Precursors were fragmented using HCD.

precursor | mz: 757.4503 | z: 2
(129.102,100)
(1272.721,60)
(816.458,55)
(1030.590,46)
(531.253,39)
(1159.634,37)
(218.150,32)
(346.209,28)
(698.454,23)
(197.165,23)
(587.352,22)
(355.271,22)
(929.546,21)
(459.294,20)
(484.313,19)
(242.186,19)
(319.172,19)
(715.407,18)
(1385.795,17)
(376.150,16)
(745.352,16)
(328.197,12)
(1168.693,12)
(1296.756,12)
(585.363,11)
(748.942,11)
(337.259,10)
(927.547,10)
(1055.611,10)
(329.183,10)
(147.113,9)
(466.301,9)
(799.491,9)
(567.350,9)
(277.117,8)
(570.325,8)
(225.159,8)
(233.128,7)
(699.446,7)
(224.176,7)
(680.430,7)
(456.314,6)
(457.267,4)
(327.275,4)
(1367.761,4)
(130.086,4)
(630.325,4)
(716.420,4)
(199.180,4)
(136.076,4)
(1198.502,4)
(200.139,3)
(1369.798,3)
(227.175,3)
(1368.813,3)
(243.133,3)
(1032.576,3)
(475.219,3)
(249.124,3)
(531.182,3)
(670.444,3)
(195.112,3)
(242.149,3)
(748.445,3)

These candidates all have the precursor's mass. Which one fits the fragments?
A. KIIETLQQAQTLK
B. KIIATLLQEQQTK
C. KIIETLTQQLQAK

Answer: C, KIIETLTQQLQAK.

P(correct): 99%
Ions assigned:
  147.113 y1
  218.150 y2
  346.209 y3
  459.294 y4
  587.352 y5
  715.407 y6
  816.458 y7
  929.546 y8
  1030.590 y9
  1159.634 y10
  1272.721 y11
  1385.795 y12
  242.186 b2
  355.271 b3
  484.313 b4
  585.363 b5
  799.491 b7
  927.547 b8
  1055.611 b9
  1168.693 b10
  1296.756 b11
  129.102 y1-H2O
  130.086 y1-NH3
  200.139 y2-H2O
  328.197 y3-H2O
  329.183 y3-NH3
  570.325 y5-NH3
  224.176 b2-H2O
  225.159 b2-NH3
  337.259 b3-H2O
  466.301 b4-H2O
  567.350 b5-H2O
  680.430 b6-H2O
  327.275 a3
  748.445 precursor-H2O^2
  748.942 precursor-NH3^2
  199.180 int II-CO
  227.175 int II
  242.149 int QL
  243.133 int IE
  457.267 int IIET